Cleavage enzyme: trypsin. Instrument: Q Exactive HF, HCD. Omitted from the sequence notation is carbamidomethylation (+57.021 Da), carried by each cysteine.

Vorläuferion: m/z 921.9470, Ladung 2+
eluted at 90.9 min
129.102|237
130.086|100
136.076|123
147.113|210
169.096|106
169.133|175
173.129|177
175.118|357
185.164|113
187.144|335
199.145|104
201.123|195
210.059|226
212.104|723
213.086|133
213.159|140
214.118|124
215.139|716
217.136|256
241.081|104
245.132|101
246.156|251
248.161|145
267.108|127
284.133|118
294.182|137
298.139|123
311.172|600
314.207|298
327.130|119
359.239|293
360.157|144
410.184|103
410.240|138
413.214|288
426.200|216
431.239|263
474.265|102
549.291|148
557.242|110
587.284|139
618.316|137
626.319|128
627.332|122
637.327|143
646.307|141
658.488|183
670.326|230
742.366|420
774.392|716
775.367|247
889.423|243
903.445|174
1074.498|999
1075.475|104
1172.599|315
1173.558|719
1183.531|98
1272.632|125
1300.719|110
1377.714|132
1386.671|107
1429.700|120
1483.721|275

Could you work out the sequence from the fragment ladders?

The precursor m/z of 921.9470 at charge 2+ translates to a neutral mass of 1841.879 Da.

y series | from C-terminus | start H2O + H+ (19.018):
y1 175.118: +156.100 = R
y2 246.156: +71.038 = A
y3 359.239: +113.083 = L/I
y4 474.265: +115.026 = D
y5 637.327: +163.062 = Y
y6 774.392: +137.065 = H
y7 889.423: +115.031 = maybe D
y9 1074.498: +185.075 = maybe A + N, or G + Q; order not shown
y10 1173.558: +99.060 = V
y11 1272.632: +99.074 = V
y12 1386.671: +114.039 = N
y13 1483.721: +97.050 = P
End of the y ladder to MH+: 359.17 = an unread stretch

b ladder, read from the N-terminal end, beginning with a proton (1.007):
b2 245.132: +244.125 = maybe F + P, or L/I + M; order not shown
b3 360.157: +115.025 = D
b ion 670.326: +310.169 = an unread stretch

Putting the steps together: <gap 244.125>DPNVV<gap 185.075><gap 115.031>HYDLAR. This is not a full sequence. I and L are not distinguished.

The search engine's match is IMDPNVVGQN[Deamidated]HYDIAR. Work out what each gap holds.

- IM: calculated 244.125, observed 244.125
- GQ: calculated 185.080, observed 185.075
- N[Deamidated]: calculated 115.027, observed 115.031
The whole peptide comes to 1841.873 Da, against 1841.879 measured.

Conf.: probable, 95%
Assignments: 136.076 -> Y immonium, 175.118 -> y1, 217.136 -> a2, 245.132 -> b2, 246.156 -> y2, 311.172 -> PNV internal, 327.130 -> DPN internal, 359.239 -> y3, 360.157 -> b3, 410.240 -> PNVV internal, 426.200 -> DPNV internal, 474.265 -> y4, 587.284 -> y10 2+, 637.327 -> y5, 670.326 -> b6, 742.366 -> y13 2+, 774.392 -> y6, 889.423 -> y7, 1074.498 -> y9, 1173.558 -> y10, 1272.632 -> y11, 1386.671 -> y12, 1483.721 -> y13